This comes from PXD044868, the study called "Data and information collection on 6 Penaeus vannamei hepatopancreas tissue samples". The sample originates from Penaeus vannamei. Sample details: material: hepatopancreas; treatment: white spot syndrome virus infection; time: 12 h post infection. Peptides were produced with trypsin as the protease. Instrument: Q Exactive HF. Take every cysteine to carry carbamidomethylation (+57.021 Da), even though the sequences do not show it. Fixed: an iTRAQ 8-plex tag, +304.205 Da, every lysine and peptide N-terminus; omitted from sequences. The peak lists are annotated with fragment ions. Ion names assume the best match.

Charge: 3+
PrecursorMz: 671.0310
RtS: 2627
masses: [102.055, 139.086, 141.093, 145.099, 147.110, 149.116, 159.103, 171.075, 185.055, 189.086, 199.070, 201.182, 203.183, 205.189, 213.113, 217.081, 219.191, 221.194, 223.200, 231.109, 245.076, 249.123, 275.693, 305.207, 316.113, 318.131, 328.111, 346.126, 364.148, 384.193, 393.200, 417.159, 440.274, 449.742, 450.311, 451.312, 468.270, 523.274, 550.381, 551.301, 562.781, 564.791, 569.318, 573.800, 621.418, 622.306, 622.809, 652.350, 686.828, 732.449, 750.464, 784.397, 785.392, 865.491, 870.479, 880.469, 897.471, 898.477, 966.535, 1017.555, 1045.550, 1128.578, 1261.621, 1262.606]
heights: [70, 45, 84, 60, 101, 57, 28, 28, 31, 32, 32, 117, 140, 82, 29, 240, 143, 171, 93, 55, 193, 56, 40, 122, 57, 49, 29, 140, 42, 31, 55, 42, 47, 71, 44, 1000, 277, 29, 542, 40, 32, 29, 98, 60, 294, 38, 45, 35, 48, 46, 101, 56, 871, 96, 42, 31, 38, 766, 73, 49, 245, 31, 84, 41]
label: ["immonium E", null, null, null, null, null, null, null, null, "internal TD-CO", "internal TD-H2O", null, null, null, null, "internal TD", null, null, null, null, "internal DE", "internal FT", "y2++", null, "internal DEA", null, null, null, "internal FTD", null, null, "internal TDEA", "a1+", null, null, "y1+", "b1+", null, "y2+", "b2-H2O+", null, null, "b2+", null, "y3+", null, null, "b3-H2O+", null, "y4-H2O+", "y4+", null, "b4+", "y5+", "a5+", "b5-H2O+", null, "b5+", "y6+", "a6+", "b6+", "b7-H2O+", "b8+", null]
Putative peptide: YTTDLFTDEAVK (99%)
PTMs: only the fixed ones; Precursor mass error: -2.9 ppm; Taxon: Penaeus vannamei; Precursor neutral mass: 2010.071 Da; Residues whose order the peaks leave open: T3-D4